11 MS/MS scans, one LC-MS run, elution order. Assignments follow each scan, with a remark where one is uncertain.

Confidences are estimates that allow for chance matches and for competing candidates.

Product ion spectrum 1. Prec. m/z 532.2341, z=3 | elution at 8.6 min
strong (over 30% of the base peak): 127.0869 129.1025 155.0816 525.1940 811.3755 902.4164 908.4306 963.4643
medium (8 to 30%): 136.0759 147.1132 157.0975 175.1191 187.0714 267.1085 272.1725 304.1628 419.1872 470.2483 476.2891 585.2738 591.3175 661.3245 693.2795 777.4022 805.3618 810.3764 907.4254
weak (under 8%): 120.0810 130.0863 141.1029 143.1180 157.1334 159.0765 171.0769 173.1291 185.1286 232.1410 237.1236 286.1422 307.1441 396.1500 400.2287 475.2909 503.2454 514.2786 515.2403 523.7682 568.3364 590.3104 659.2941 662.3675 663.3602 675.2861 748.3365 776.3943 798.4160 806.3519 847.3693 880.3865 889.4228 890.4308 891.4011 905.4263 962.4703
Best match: HEEQ[Deamidated]PAPGYDTHGR - 0.98
Elemental formula: C67H95N21O25 | Protein: Tight junction protein 1 (TJP1, Q07157) | Taxon: Homo sapiens
Identified fragments: 136.0759 is imm Y, 175.1191 is y1, 232.1410 is y2, 267.1085 is b2, 396.1500 is b3, 470.2483 is y4, 525.1940 is b4, 585.2738 is y5, 693.2795 is b6, 748.3365 is y6, 805.3618 is y7, 847.3693 is b8, 902.4164 is y8

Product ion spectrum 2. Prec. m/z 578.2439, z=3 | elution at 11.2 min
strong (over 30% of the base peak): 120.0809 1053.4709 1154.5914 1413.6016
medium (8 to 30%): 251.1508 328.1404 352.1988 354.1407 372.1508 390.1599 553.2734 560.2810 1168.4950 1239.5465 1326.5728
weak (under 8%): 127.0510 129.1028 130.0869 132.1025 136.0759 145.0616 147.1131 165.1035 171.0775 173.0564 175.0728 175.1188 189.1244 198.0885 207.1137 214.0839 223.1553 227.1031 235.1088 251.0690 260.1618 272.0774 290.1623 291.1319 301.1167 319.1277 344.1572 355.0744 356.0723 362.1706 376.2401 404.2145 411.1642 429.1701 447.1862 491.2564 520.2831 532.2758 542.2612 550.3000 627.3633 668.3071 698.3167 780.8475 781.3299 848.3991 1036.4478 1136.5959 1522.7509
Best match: GDFSSAN[Deamidated]NRDN[Deamidated]TYNR - 0.85 / GDFSSAN[Deamidated]N[Deamidated]RDNTYNR - 0.05
Elemental formula: C69H101N23O30 | Protein: Fibrinogen alpha chain (FGA, P02671) | Taxon: Homo sapiens
Identified fragments (best match): 120.0809 is imm F, 136.0759 is imm Y, 145.0616 is a2, 173.0564 is b2, 175.1188 is y1, 301.1167 is internal-AN[Deamidated]N, 553.2734 is y4, 668.3071 is y5, 780.8475 is y13++, 1036.4478 is y8-NH3, 1053.4709 is y8, 1168.4950 is y9, 1239.5465 is y10, 1326.5728 is y11, 1413.6016 is y12

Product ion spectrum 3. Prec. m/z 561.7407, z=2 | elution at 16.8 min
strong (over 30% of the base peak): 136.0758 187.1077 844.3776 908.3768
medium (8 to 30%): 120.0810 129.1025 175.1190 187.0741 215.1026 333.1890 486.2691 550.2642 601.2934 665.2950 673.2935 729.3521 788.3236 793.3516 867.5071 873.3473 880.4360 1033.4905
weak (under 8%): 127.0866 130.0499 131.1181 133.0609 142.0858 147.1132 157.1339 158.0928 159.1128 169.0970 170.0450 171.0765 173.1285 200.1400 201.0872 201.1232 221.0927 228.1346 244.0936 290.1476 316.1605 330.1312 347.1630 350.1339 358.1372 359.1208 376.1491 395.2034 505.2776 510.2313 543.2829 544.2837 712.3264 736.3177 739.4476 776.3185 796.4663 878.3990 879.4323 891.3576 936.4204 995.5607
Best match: DVDQN[Deamidated]LM[Oxidation]DR - 0.99
Elemental formula: C43H71N13O20S | Protein: Laminin subunit gamma-1 (LAMC1, P11047) | Taxon: Homo sapiens
Identified fragments: 158.0928 is y1-NH3, 175.1190 is y1, 187.1077 is a2, 215.1026 is b2, 290.1476 is y2, 330.1312 is b3, 359.1208 is internal-DQN[Deamidated], 486.2691 is y4-CH4SO, 550.2642 is y4, 601.2934 is y5-CH4SO, 665.2950 is y5, 729.3521 is y6-CH4SO, 776.3185 is y6-NH3, 793.3516 is y6, 844.3776 is y7-CH4SO, 891.3576 is y7-NH3, 908.3768 is y7

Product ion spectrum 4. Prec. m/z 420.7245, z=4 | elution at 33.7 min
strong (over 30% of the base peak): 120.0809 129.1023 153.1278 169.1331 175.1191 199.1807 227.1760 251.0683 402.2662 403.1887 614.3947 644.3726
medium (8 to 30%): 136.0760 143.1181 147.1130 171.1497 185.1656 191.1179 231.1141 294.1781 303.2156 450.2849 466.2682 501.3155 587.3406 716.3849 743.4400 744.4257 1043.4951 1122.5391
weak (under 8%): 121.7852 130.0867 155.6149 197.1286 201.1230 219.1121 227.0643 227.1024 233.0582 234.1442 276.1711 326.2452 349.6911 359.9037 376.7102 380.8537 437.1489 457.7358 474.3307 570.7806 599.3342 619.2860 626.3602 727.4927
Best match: LLVVDPET[Dehydrated]DEHFKR - 0.35 / LLVVDPETD[Dehydrated]EHFKR - 0.30 / LLVVDPETDE[Dehydrated]HFKR - 0.15 / LLVVDPE[Dehydrated]TDEHFKR - 0.05
Protein: Na(+)/H(+) exchange regulatory cofactor NHE-RF2 (NHERF2, Q15599) | Taxon: Homo sapiens
Identified fragments (best match): 120.0809 is imm F, 175.1191 is y1, 199.1807 is a2, 227.1760 is b2, 294.1781 is y4++, 303.2156 is y2, 326.2452 is b3, 349.6911 is y5-H2O++, 380.8537 is y9+++, 450.2849 is y3, 457.7358 is y7++, 570.7806 is y9++, 587.3406 is y4, 619.2860 is y10-H2O++, 716.3849 is y5, 1043.4951 is y8, 1122.5391 is y9-H2O

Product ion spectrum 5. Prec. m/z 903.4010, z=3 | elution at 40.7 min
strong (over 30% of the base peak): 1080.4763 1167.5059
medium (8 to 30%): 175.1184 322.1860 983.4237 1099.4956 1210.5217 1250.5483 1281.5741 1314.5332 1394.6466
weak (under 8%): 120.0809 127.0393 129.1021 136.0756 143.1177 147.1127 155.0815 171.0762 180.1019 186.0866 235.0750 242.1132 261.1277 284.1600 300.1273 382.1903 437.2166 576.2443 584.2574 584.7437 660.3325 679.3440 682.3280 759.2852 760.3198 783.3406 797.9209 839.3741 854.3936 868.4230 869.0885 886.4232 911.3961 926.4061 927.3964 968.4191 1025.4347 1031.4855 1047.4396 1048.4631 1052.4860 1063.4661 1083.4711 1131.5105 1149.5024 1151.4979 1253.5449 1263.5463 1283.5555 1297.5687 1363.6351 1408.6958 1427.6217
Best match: LMHTGAGDQGGGQALM[Oxidation]SPGSC[Carbamidomethyl]LEDFR - 0.99
Elemental formula: C110H174N34O40S3 | Protein: Collagen alpha-4(IV) chain (COL4A4, P53420) | Taxon: Homo sapiens
Identified fragments: 120.0809 is imm F, 155.0815 is internal-PG, 175.1184 is y1, 186.0866 is internal-QG, 235.0750 is internal-M[Oxidation]S, 242.1132 is internal-SPG, 261.1277 is internal-LM[Oxidation], 300.1273 is internal-QGGG, 322.1860 is y2, 382.1903 is b3, 437.2166 is y3, 584.2574 is y10++, 679.3440 is y5, 783.3406 is b8, 839.3741 is y6, 854.3936 is b18-H2O++, 911.3961 is b9, 926.4061 is y7, 968.4191 is b10, 983.4237 is y8, 1025.4347 is b11, 1063.4661 is y9-NH3, 1080.4763 is y9, 1149.5024 is y10-H2O, 1167.5059 is y10, 1210.5217 is b13, 1250.5483 is y11-CH4SO, 1263.5463 is b14-H2O, 1281.5741 is b14, 1314.5332 is y11, 1363.6351 is y12-CH4SO, 1394.6466 is b15, 1427.6217 is y12

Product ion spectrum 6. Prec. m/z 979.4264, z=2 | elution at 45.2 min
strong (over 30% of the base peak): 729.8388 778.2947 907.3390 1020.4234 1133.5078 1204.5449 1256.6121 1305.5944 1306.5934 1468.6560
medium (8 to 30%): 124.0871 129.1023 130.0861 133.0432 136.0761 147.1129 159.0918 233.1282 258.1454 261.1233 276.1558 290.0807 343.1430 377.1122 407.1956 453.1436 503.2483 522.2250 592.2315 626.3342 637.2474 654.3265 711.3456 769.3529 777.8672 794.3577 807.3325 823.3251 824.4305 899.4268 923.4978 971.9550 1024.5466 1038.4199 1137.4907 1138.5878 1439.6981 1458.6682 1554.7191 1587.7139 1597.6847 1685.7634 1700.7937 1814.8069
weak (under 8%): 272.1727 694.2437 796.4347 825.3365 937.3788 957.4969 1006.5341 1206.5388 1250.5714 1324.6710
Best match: LSC[Carbamidomethyl]EYTAILEGEC[Carbamidomethyl]C[Carbamidomethyl]PR - 0.99
Elemental formula: C80H128N22O29S3 | Protein: Protein kinase C-binding protein NELL1 (NELL1, Q92832) | Taxon: Homo sapiens
Identified fragments: 133.0432 is imm C(cam), 136.0761 is imm Y, 272.1727 is y2, 343.1430 is b3-H2O, 377.1122 is internal-SC[Carbamidomethyl]E, 453.1436 is internal-C[Carbamidomethyl]EY, 592.2315 is y4, 778.2947 is y6, 807.3325 is b7-H2O, 825.3365 is b7, 907.3390 is y7, 1020.4234 is y8, 1133.5078 is y9, 1204.5449 is y10, 1305.5944 is y11, 1468.6560 is y12, 1597.6847 is y13

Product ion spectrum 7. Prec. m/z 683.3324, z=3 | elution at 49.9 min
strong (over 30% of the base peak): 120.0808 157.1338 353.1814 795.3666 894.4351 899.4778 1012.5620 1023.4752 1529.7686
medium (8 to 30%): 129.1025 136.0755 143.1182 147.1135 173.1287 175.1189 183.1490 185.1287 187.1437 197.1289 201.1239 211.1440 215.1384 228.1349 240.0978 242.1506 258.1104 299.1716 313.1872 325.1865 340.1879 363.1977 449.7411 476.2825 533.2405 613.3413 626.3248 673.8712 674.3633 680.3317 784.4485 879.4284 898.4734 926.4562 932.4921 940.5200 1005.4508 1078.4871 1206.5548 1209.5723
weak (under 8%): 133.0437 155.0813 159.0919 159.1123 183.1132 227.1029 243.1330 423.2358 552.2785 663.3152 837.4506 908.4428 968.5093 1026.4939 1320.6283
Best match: EIQEPLESVEVN[Deamidated]QETFR - 0.98
Elemental formula: C88H138N22O34 | Protein: Nestin (NES, P48681) | Taxon: Homo sapiens
Identified fragments: 120.0808 is imm F, 175.1189 is y1, 215.1384 is a2, 243.1330 is b2, 340.1879 is internal-EPL, 353.1814 is b3-H2O, 423.2358 is y3, 552.2785 is y4, 663.3152 is y5-NH3, 680.3317 is y5, 795.3666 is y6, 894.4351 is y7, 908.4428 is b8-H2O, 926.4562 is b8, 1005.4508 is y8-H2O, 1023.4752 is y8, 1209.5723 is y10, 1320.6283 is y11-H2O

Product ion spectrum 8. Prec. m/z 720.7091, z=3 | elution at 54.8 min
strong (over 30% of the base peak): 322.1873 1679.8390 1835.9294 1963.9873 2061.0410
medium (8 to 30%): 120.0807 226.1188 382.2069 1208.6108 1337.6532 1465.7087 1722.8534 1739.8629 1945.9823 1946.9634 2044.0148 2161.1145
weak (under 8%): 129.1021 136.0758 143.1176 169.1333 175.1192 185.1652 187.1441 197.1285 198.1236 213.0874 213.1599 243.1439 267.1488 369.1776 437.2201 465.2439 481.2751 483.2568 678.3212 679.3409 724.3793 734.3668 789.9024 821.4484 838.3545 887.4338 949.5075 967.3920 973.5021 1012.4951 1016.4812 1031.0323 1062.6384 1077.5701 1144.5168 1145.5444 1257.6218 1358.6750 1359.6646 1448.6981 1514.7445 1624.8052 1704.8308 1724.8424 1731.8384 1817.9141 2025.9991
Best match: unassigned

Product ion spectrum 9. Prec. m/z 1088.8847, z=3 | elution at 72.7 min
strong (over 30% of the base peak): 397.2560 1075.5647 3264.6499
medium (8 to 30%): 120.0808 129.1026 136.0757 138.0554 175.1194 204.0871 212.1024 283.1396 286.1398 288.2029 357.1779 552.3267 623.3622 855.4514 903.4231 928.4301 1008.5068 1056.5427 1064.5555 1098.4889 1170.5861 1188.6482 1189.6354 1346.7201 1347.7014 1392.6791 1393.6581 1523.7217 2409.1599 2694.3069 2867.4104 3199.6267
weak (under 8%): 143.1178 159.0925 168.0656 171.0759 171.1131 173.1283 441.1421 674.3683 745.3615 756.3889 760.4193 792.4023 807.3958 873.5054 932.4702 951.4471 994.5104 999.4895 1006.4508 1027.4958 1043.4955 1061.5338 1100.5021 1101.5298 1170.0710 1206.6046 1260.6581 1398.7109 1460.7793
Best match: VADALTNAVAHVDDMPN[Ammonia-loss]ALSALSDLHAH[Oxidation]KLR - 0.30
Identified fragments: 143.1178 is a2, 171.1131 is b2, 175.1194 is y1, 286.1398 is b3, 288.2029 is y2, 357.1779 is b4, 441.1421 is internal-DMPN[Ammonia-loss], 552.3267 is y4-NH3, 623.3622 is y5-NH3, 756.3889 is b8, 760.4193 is y6-NH3, 855.4514 is b9, 873.5054 is y7-NH3, 951.4471 is b19++, 994.5104 is y18++, 1043.4955 is y19-NH3++, 1075.5647 is y9-NH3, 1170.0710 is y21++, 1188.6482 is y10-NH3, 1346.7201 is y12-NH3, 1392.6791 is b14, 1523.7217 is b15, 2694.3069 is y25, 3264.6499 is precursor

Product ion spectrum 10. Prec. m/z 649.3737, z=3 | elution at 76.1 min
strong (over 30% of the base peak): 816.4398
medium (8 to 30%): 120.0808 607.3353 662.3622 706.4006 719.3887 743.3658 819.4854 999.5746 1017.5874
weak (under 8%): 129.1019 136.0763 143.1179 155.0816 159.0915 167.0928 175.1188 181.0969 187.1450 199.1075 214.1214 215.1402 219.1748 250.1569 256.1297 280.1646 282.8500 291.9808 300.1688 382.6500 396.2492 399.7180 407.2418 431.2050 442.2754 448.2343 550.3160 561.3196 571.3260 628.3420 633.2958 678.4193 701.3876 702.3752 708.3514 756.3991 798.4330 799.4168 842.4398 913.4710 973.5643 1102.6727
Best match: LWLH[Carbamidomethyl]VLPTLPGTLC[Carbamidomethyl]LR - 0.55 / [Carbamidomethyl]-LWLHVLPTLPGTLC[Carbamidomethyl]LR - 0.20
Identified fragments (best match): 155.0816 is internal-PG, 159.0915 is imm W, 175.1188 is y1, 181.0969 is internal-PT-H2O, 187.1450 is internal-TL-CO, 199.1075 is internal-PT, 215.1402 is internal-TL, 256.1297 is internal-PGT, 300.1688 is b2, 399.7180 is y7-H2O++, 407.2418 is internal-LH[Carbamidomethyl]V, 431.2050 is y3-NH3, 448.2343 is y3, 561.3196 is y4, 607.3353 is b4, 662.3622 is y5, 706.4006 is b5, 719.3887 is y6, 798.4330 is y7-H2O, 799.4168 is y7-NH3, 816.4398 is y7, 819.4854 is b6, 999.5746 is b8-H2O, 1017.5874 is b8

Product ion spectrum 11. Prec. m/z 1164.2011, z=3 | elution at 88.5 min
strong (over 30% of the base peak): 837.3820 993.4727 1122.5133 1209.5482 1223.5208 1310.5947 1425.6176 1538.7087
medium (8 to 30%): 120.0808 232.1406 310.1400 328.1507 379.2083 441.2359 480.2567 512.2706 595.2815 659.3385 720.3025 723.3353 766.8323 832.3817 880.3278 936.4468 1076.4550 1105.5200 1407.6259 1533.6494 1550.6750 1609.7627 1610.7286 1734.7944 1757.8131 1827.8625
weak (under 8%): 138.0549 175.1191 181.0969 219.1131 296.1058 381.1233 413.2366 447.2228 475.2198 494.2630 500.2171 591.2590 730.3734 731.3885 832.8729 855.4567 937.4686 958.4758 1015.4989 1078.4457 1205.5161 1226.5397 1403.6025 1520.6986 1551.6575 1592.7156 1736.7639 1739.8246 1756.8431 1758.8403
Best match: C[Carbamidomethyl]YGPLEC[Carbamidomethyl]PVFPTELAFALDTSEGVNQDTFGR - 0.99
Elemental formula: C154H228N38O51S2 | Protein: Collagen alpha-3(VI) chain (COL6A3, P12111) | Taxon: Homo sapiens
Identified fragments: 120.0808 is imm F, 175.1191 is y1, 219.1131 is internal-AF, 232.1406 is y2, 296.1058 is a2, 310.1400 is internal-PTE-H2O, 328.1507 is internal-PTE, 379.2083 is y3, 381.1233 is b3, 441.2359 is internal-PTEL, 447.2228 is internal-FALD, 475.2198 is internal-FPTE, 480.2567 is y4, 500.2171 is internal-PLEC[Carbamidomethyl], 512.2706 is internal-PTELA, 591.2590 is b5, 595.2815 is y5, 659.3385 is internal-PTELAF, 720.3025 is b6, 723.3353 is y6, 837.3820 is y7, 880.3278 is b7, 936.4468 is y8, 993.4727 is y9, 1076.4550 is b9, 1122.5133 is y10, 1205.5161 is b10-H2O, 1209.5482 is y11, 1223.5208 is b10, 1310.5947 is y12, 1403.6025 is b12-H2O, 1407.6259 is y13-H2O, 1425.6176 is y13, 1520.6986 is y14-H2O, 1538.7087 is y14, 1550.6750 is b13, 1592.7156 is y15-NH3, 1609.7627 is y15, 1734.7944 is b15, 1827.8625 is y17

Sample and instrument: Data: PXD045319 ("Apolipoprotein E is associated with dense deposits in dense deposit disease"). The sample derives from Homo sapiens. Digestion enzyme: trypsin.